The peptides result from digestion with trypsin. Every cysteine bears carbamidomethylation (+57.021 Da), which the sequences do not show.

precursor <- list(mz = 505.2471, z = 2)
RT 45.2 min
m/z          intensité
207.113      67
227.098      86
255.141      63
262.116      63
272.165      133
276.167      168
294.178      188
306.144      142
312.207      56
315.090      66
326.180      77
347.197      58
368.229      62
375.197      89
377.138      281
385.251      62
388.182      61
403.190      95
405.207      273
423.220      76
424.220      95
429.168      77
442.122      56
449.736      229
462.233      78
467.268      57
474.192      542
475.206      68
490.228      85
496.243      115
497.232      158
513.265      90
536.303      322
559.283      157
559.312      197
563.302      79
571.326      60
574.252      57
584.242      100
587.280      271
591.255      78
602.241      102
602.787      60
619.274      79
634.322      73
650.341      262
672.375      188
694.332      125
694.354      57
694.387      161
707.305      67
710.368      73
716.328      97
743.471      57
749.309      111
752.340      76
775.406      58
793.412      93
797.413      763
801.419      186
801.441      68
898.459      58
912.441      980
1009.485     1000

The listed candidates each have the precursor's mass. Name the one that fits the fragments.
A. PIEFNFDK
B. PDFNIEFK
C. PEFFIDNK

B

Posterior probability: 99%
What each peak is:
276.167,y2-H2O
294.178,y2
375.197,int FNI
405.207,y3-H2O
423.220,y3
474.192,b4
490.228,int DFNI
496.243,precursor-H2O^2
536.303,y4
559.283,a5
587.280,b5
650.341,y5
716.328,b6
797.413,y6
912.441,y7
1009.485,precursor